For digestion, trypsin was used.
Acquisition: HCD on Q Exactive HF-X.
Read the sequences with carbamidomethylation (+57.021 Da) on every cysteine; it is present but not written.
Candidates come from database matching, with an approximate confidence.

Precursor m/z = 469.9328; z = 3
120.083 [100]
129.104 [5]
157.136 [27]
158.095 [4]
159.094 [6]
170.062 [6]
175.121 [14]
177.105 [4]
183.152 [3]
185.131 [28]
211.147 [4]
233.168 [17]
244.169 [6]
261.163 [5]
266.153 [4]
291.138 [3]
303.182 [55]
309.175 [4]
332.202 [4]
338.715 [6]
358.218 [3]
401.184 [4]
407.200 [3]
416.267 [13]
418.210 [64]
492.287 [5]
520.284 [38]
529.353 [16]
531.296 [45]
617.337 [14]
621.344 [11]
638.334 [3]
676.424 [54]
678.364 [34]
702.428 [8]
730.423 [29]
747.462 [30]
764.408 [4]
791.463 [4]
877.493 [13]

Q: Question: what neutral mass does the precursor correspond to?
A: Evaluating 3 × (m/z − 1.00728) gives 1406.777 Da.

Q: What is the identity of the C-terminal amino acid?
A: R = arginine.

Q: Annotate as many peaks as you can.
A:
- y1, 175.121
- y3, 303.182
- y4, 418.210
- y5, 531.296
- y5 2+, 266.153
- y6, 678.364
- b3, 407.200
- b4, 520.284
- b5, 617.337
- b5 2+, 309.175
- b6, 730.423
- b7, 877.493
- y1-NH3, 158.095
- y4-NH3, 401.184
- a4, 492.287
- a6, 702.428
- internal IP-CO, 183.152
- internal IP, 211.147
- internal LF-CO, 233.168
- internal LF, 261.163
- internal PLF, 358.218
- Imm-F, 120.083

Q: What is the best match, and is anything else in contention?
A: KYDIPLFIDGAR
Assignment confidence: 99%
Other candidates: -